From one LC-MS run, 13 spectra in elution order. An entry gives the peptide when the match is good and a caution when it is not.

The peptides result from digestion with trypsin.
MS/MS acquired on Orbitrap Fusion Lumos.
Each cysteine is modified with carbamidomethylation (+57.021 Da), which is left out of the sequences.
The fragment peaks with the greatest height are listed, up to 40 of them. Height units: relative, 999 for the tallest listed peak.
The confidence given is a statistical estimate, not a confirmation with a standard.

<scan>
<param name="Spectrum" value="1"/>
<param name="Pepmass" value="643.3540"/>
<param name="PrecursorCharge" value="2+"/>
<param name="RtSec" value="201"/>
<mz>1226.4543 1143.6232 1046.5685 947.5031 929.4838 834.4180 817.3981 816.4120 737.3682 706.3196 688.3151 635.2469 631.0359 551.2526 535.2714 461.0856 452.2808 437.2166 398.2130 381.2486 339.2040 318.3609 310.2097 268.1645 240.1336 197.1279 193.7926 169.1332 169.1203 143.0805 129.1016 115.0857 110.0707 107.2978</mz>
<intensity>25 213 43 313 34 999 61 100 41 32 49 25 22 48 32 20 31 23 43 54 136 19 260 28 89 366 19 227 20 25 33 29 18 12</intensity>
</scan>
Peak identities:
398.21,y3 +NHK
535.27,y4 +H
737.37,y6 +TT
834.42,y7 +P
947.50,y8 +L
1046.57,y9 +V
1143.62,y10 +P
143.08,b2 +AA
240.13,b3 +P
339.20,b4 +V
452.28,b5 +L
129.10,y1-H2O
816.41,y7-H2O
817.40,y7-NH3
929.48,y8-H2O
115.09,a2
169.13,int(PV-CO)
197.13,int(PV)
268.16,int(APV)
310.21,int(PVL)
381.25,int(APVL)
551.25,int(PTTHN)
688.32,int(PTTHNH)
110.07,imm. H
Leading candidate: AAPVLPTTHNHK, probability 99%
Molecular formula: C57H92N18O16; Bond coverage: 7 of 11

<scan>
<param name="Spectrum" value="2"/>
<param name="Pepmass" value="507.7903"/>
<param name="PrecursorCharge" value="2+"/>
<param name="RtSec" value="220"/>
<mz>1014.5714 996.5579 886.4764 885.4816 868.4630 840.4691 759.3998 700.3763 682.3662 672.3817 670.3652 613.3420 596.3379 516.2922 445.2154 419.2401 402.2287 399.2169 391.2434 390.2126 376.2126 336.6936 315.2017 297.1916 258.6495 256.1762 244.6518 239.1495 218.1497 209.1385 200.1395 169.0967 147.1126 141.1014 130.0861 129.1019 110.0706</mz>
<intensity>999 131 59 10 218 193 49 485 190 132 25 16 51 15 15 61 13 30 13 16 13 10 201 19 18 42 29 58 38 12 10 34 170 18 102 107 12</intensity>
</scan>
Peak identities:
147.11,y1 +K
218.15,y2 +A
315.20,y3 +P
402.23,y4 +S
596.34,y6 +PP
759.40,y7 +Y
256.18,b2 +VR
419.24,b3 +Y
516.29,b4 +P
258.65,b4(2+)
613.34,b5 +P
700.38,b6 +S
399.22,b7(2+) +P
868.46,b8 +A
129.10,y1-H2O
130.09,y1-NH3
200.14,y2-H2O
297.19,y3-H2O
239.15,b2-NH3
682.37,b6-H2O
390.21,b7-H2O(2+)
391.24,a3
672.38,a6
840.47,a8
1014.57,p
141.10,int(PA-CO)
169.10,int(PA)
Leading candidate: VRYPPSPAK, probability 99%
Molecular formula: C47H75N13O12; Bond coverage: 7 of 8

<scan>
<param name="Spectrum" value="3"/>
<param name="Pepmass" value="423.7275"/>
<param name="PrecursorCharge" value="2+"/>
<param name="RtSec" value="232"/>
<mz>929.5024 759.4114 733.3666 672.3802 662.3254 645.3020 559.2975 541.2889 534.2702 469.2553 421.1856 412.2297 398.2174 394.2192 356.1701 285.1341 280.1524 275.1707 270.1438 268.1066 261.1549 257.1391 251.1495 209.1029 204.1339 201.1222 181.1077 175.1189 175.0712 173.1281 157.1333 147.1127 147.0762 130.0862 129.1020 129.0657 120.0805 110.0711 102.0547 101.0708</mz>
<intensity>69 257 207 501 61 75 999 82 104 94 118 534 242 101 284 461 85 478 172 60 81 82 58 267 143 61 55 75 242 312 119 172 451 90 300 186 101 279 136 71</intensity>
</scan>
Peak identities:
147.11,y1 +K
204.13,y2 +G
275.17,y3 +A
412.23,y4 +H
559.30,y5 +F
280.15,y5(2+)
672.38,y6 +I
759.41,y7 +S
175.07,b2 +SS
129.10,y1-H2O
130.09,y1-NH3
394.22,y4-H2O
270.14,b3-H2O
147.08,a2
101.07,int(AG-CO)
129.07,int(AG)
173.13,int(SI-CO)
181.11,int(HA-CO)
201.12,int(SI)
209.10,int(HA)
257.14,int(FH-CO)
285.13,int(FH)
356.17,int(FHA)
398.22,int(IFH)
469.26,int(IFHA)
110.07,imm. H
120.08,imm. F
Leading candidate: SSIFHAGK, probability 99%
Molecular formula: C38H59N11O11; Bond coverage: 7 of 7

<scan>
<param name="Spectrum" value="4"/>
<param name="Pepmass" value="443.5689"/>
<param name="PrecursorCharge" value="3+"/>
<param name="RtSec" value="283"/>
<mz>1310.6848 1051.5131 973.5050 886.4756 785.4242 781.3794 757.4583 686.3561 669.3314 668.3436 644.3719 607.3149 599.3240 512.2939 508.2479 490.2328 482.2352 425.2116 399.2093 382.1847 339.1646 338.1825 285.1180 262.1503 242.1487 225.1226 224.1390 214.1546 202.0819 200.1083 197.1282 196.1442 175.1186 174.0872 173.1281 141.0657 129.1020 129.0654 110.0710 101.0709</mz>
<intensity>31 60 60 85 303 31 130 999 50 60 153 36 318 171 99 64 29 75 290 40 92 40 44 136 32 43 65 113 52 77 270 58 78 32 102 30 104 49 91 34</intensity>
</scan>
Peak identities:
175.12,y1 +R
262.15,y2 +S
399.21,y3 +H
200.11,y3(2+)
512.29,y4 +L
599.32,y5 +S
686.36,y6 +S
785.42,y7 +V
886.48,y8 +T
973.51,y9 +S
242.15,b2 +QL
382.18,y3-NH3
668.34,y6-H2O
669.33,y6-NH3
224.14,b2-H2O
225.12,b2-NH3
338.18,b3-H2O
339.16,b3-NH3
425.21,b4-H2O
101.07,a1
214.15,a2
174.09,int(NS-CO)
202.08,int(NS)
110.07,imm. H
Leading candidate: QLNSTVSSLHSR, probability 99%
Molecular formula: C54H93N19O20; Bond coverage: 10 of 11

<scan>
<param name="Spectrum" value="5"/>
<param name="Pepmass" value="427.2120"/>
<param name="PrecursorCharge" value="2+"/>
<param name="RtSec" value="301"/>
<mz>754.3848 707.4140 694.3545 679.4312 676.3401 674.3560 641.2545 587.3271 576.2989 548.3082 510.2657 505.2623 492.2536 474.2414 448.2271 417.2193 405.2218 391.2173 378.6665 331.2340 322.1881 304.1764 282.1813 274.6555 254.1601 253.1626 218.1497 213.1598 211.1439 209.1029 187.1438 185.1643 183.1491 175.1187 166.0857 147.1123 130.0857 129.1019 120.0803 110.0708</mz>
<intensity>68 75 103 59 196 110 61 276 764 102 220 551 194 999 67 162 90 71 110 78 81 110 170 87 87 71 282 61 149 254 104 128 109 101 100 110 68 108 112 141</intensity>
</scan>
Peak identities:
147.11,y1 +K
641.25,y5
213.16,b2 +VL
129.10,y1-H2O
130.09,y1-NH3
185.16,a2
Leading candidate: VLEM[+15.9949]SMK, probability 45%; alternatively VLEMSM[+15.9949]K, probability 40%
The site of the modification is ambiguous.

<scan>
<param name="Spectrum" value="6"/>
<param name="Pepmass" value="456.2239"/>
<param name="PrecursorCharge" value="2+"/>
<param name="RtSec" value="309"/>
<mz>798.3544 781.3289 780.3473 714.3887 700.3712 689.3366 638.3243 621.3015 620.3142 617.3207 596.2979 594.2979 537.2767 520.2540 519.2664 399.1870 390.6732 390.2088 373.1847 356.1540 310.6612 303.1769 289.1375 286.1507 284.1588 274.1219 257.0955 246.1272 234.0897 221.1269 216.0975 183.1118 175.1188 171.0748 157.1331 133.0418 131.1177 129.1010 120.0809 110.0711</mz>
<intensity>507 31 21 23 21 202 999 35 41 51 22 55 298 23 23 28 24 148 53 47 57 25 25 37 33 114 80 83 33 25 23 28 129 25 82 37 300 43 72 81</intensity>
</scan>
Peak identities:
175.12,y1 +R
303.18,y2 +Q
390.21,y3 +S
537.28,y4 +F
638.32,y5 +T
798.35,y6 +C
274.12,b2 +LC
286.15,y2-NH3
373.18,y3-NH3
519.27,y4-H2O
520.25,y4-NH3
620.31,y5-H2O
621.30,y5-NH3
310.66,y5-H2O(2+)
780.35,y6-H2O
781.33,y6-NH3
390.67,y6-H2O(2+)
246.13,a2
216.10,int(SQ)
120.08,imm. F
133.04,imm. C(cam)
Leading candidate: LCTFSQR, probability 99%
Molecular formula: C38H62N12O12S; Bond coverage: 6 of 6

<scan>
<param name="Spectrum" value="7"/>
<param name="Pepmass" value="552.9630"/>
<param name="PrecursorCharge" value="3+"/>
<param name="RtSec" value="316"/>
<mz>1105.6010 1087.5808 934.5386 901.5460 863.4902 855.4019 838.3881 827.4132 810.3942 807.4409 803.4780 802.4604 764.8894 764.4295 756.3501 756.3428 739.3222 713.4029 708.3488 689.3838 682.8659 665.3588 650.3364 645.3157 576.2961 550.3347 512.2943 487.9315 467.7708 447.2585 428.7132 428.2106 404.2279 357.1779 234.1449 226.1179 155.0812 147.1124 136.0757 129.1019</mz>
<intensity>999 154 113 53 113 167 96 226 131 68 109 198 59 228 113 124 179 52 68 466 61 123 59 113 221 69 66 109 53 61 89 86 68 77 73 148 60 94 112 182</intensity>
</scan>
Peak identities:
147.11,y1 +K
234.14,y2 +S
447.26,y4 +NV
576.30,y5 +E
689.38,y6 +I
802.46,y7 +I
901.55,y8 +V
764.89,y13(2+)
756.34,b6
855.40,b7 +V
428.21,b7(2+)
129.10,y1-H2O
226.12,b4-NH3(2+)
739.32,b6-NH3
838.39,b7-NH3
827.41,a7
357.18,int(IEN)
428.71,b7(2+) M+1
Leading candidate: KTHTCQVIIENVSK, probability 99%
Molecular formula: C70H121N21O23S; Bond coverage: 8 of 13

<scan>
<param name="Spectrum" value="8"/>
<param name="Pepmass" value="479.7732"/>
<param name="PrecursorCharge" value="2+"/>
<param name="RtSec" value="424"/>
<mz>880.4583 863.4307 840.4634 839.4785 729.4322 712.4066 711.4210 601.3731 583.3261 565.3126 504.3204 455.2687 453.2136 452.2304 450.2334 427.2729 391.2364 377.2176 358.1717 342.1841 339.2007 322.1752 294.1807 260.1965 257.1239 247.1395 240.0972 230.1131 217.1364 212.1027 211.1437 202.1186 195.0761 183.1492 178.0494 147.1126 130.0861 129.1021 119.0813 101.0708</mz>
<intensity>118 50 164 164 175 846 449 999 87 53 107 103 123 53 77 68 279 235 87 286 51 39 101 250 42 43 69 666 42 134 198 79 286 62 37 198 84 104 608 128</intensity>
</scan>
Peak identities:
147.11,y1 +K
260.20,y2 +L
391.24,y3 +M
504.32,y4 +L
601.37,y5 +P
729.43,y6 +Q
230.11,b2 +TQ
358.17,b3 +Q
129.10,y1-H2O
130.09,y1-NH3
712.41,y6-NH3
840.46,y7-NH3
212.10,b2-H2O
202.12,a2
183.15,int(PL-CO)
211.14,int(PL)
257.12,int(QQ)
339.20,int(QPL)
342.18,int(PLM)
455.27,int(PLML)
101.07,imm. Q
Leading candidate: TQQPLMLK, probability 99%
Molecular formula: C42H75N11O12S; Bond coverage: 6 of 7

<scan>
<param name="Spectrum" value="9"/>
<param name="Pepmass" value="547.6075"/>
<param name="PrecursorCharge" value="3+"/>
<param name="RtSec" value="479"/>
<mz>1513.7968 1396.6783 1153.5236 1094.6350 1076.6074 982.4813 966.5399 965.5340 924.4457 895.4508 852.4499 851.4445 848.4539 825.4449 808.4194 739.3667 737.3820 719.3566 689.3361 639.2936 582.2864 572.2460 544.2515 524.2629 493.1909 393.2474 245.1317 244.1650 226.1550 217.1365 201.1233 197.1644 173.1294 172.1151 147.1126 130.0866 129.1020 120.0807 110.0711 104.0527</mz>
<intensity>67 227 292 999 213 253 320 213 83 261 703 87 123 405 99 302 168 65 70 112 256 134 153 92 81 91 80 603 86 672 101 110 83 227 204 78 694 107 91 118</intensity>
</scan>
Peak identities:
147.11,y1 +K
244.17,y2 +P
825.44,y8
1396.68,y13
245.13,b2 +MI
129.10,y1-H2O
130.09,y1-NH3
226.16,y2-H2O
808.42,y8-NH3
217.14,a2
582.29,int(PAAIND)
104.05,imm. M
110.07,imm. H
120.08,imm. F
Leading candidate: MITEFGHPAAINDPK, probability 90%
Molecular formula: C73H113N19O22S; Bond coverage: 4 of 14

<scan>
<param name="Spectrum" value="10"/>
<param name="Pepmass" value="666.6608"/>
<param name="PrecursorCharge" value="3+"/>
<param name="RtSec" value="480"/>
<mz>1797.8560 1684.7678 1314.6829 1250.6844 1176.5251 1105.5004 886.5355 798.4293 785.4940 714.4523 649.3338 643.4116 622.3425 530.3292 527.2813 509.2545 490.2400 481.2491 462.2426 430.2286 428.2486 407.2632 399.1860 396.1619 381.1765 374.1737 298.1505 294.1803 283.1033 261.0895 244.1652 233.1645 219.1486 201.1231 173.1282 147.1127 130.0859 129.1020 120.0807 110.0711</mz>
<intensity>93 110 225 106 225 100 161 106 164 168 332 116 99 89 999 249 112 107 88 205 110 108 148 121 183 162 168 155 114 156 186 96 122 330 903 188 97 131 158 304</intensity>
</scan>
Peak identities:
147.11,y1 +K
430.23,y4 +PAD
527.28,y5 +P
1105.50,y9
1176.53,y10 +A
1684.77,y15
1797.86,y16 +L
201.12,b2 +SL
129.10,y1-H2O
130.09,y1-NH3
173.13,a2
381.18,int(PPAD)
396.16,int(SGNH)
110.07,imm. H
Leading candidate: SLLSGNHIAYDYHPPADK, probability 90%
Molecular formula: C90H132N24O28; Bond coverage: 7 of 17

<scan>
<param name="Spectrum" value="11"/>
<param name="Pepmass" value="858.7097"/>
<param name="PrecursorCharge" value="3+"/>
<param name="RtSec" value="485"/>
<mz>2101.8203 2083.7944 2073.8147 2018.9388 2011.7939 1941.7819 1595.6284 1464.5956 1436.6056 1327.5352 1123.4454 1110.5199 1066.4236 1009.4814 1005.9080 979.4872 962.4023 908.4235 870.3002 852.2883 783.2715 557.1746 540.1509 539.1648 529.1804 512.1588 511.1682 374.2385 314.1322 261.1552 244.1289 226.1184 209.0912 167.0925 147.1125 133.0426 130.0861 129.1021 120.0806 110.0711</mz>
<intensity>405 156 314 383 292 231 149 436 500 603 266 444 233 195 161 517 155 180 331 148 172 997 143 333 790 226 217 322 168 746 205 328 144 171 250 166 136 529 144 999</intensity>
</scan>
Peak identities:
147.11,y1 +K
261.16,y2 +N
374.24,y3 +L
979.49,y9
1110.52,y10 +M
1009.48,y19(2+)
557.17,b5
783.27,b7 +PE
870.30,b8 +S
1066.42,b10 +PV
1123.45,b11 +G
1327.54,b13 +FG
1464.60,b14 +H
1595.63,b15 +M
1941.78,b19
2101.82,b20 +C
129.10,y1-H2O
130.09,y1-NH3
244.13,y2-NH3
539.16,b5-H2O
852.29,b8-H2O
2083.79,b20-H2O
133.04,a1
529.18,a5
1436.61,a14
2073.81,a20
314.13,int(PES)
110.07,imm. H
120.08,imm. F
Leading candidate: CGDSHPESPVGFGHMSTTGCVLNK, probability 99%
Molecular formula: C106H164N32O37S3; Bond coverage: 13 of 23

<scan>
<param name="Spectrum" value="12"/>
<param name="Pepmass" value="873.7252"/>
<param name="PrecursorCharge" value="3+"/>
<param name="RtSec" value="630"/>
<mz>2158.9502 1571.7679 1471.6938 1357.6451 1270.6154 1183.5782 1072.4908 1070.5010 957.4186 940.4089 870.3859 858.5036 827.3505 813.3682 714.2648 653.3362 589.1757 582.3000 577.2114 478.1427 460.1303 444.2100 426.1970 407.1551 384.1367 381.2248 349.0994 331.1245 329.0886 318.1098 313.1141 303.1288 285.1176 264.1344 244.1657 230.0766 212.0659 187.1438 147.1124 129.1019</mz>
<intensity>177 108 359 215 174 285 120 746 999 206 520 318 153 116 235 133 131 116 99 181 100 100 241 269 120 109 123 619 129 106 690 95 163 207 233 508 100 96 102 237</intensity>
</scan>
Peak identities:
147.11,y1 +K
244.17,y2 +P
381.22,y3 +H
582.30,y5 +SN
653.34,y6 +A
813.37,y7 +C
870.39,y8 +G
957.42,y9 +S
1070.50,y10 +L
1183.58,y11 +I
1270.62,y12 +S
1357.65,y13 +S
1471.69,y14 +N
230.08,b2 +DN
331.12,b3 +T
444.21,b4 +L
129.10,y1-H2O
2158.95,y20-NH3
212.07,b2-H2O
313.11,b3-H2O
426.20,b4-H2O
303.13,a3
318.11,int(GME)
349.10,int(CGM)
478.14,int(CGME)
Leading candidate: DNTLQCGMEVNSSILSGCASNHPK, probability 99%
Molecular formula: C104H171N33O40S3; Bond coverage: 16 of 23

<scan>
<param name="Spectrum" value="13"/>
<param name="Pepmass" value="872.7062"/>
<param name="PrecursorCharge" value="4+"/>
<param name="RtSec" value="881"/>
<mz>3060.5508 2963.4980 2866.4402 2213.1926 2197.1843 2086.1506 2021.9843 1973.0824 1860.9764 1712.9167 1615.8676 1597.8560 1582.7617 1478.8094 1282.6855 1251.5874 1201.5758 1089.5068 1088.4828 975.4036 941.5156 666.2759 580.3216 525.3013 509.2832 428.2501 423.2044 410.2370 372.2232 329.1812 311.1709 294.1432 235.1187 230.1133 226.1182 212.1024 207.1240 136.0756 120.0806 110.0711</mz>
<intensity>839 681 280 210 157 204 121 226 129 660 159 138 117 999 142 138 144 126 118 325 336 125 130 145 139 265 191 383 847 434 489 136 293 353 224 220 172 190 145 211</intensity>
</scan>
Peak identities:
372.22,y3 +PQK
509.28,y4 +H
580.32,y5 +A
941.52,y8 +TFL
1282.69,y11 +NQV
1478.81,y13 +PV
1615.87,y14 +H
1712.92,y15 +P
1973.08,y17 +LF
2086.15,y18 +L
2866.44,y24
2963.50,y25 +P
3060.55,y26 +P
230.11,b2 +QT
329.18,b3 +V
428.25,b4 +V
525.30,b5 +P
1597.86,y14-H2O
2197.18,y19-NH3
212.10,b2-H2O
311.17,b3-H2O
410.24,b4-H2O
207.12,int(PH-CO)
226.12,int(PQ)
235.12,int(PH)
423.20,int(PPPM)
110.07,imm. H
120.08,imm. F
136.08,imm. Y
Leading candidate: QTVVPPPMCTYQLLFPHPVNQVTFLAHPQK, probability 99%
Molecular formula: C162H247N41O41S2; Bond coverage: 15 of 29